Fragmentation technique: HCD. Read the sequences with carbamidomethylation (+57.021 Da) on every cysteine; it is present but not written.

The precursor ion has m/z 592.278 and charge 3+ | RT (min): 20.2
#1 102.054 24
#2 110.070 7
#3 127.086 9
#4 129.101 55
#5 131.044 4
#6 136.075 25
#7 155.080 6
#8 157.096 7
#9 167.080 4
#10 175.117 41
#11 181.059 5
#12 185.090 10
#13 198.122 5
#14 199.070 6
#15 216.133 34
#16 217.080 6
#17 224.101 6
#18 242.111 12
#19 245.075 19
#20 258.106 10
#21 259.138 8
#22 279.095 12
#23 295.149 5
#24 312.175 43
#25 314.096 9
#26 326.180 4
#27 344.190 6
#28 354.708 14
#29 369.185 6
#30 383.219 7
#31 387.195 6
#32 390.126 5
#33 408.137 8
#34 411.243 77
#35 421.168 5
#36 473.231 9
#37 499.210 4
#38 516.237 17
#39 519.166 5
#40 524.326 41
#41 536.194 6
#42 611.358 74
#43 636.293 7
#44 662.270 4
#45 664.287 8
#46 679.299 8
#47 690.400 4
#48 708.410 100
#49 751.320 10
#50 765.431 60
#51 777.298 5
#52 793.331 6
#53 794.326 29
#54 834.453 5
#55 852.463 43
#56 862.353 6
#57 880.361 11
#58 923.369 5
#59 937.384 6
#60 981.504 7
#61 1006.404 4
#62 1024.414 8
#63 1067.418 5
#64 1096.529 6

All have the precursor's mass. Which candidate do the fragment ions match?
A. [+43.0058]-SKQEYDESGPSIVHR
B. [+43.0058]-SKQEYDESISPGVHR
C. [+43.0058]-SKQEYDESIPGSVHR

Candidate A. Looking at matched b and y ions, we get 20 for A, 15 for B and 15 for C.

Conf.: 99%
Ions assigned:
175.117: y1
312.175: y2
411.243: y3
524.326: y4
611.358: y5
708.410: y6
354.708: y6^2
765.431: y7
383.219: y7^2
852.463: y8
981.504: y9
1096.529: y10
131.044: b1
259.138: b2
387.195: b3
516.237: b4
679.299: b5
794.326: b6
923.369: b7
1067.418: b9
295.149: y2-17
690.400: y6-18
834.453: y8-18
242.111: b2-17
369.185: b3-18
499.210: b4-17
662.270: b5-17
777.298: b6-17
127.086: int(GP-28)
155.080: int(GP)
157.096: int(PS-28)
167.080: int(PS-18)
185.090: int(PS)
199.070: int(ES-18)
217.080: int(ES)
245.075: int(DE)
258.106: int(QE)
279.095: int(YD)
390.126: int(EYD-18)
408.137: int(EYD)
421.168: int(QEY)
536.194: int(QEYD)
102.054: immonium E
110.070: immonium H
136.075: immonium Y